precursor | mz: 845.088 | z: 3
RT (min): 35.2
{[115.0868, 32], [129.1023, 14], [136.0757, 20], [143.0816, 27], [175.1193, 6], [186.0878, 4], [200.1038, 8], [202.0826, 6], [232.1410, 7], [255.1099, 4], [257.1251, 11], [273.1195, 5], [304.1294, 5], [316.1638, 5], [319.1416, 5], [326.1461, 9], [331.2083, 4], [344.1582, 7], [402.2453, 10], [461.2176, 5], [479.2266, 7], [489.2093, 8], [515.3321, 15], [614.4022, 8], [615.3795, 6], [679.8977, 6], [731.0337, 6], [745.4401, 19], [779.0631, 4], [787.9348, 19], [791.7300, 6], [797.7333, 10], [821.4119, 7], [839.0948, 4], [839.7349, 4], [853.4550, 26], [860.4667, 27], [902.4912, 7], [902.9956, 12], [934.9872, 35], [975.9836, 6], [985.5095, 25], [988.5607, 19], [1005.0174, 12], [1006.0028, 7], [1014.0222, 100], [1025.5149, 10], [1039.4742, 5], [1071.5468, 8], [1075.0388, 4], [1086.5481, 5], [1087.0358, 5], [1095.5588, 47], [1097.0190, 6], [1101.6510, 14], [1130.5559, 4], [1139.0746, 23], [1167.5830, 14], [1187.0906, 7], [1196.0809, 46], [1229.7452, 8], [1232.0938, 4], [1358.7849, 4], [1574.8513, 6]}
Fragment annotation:
- 115.0868: a2
- 136.0757: Imm-Y
- 143.0816: b2
- 175.1193: y1
- 186.0878: int AGG
- 200.1038: b3
- 202.0826: int GGS
- 232.1410: y2
- 257.1251: b4
- 273.1195: int AGGS
- 316.1638: a5
- 326.1461: b5-H2O
- 331.2083: y3
- 344.1582: b5
- 402.2453: y4
- 489.2093: b6-H2O
- 515.3321: y5
- 614.4022: y6
- 615.3795: y11^2
- 679.8977: y12^2
- 745.4401: y7
- 787.9348: y14^2
- 797.7333: y22^3
- 821.4119: y23^3
- 839.0948: p-H2O^3
- 853.4550: y15^2
- 860.4667: y8
- 934.9872: y16^2
- 985.5095: y17^2
- 988.5607: y9
- 1005.0174: y18-H2O^2
- 1014.0222: y18^2
- 1086.5481: y19-H2O^2
- 1087.0358: y19-NH3^2
- 1095.5588: y19^2
- 1101.6510: y10
- 1130.5559: y20-NH3^2
- 1139.0746: y20^2
- 1167.5830: y21^2
- 1187.0906: y22-H2O^2
- 1196.0809: y22^2
- 1229.7452: y11
- 1358.7849: y12
- 1574.8513: y14
Leading candidate: AAGGSYGTYMSEEKLKDMVLAVGR
Confidence in the match: 0.99
Modifications: none
Molecular formula: C109H177N29O36S2
Share of listed intensity explained: 84%
Cleavages seen: 22 of 23
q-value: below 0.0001
Species: Methanococcus maripaludis
Observed mass: 2532.242 Da

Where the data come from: Species listed for the study: Nitratidesulfovibrio vulgaris str. Hildenborough and Methanococcus maripaludis S2. Conditions of this sample: treatment: monoculture; material: whole cells; medium: CCMA medium, anaerobic, 37 °C; time: stationary phase. Protein digestion was performed with trypsin. Mass spectrometer Orbitrap Exploris 480, fragmentation HCD.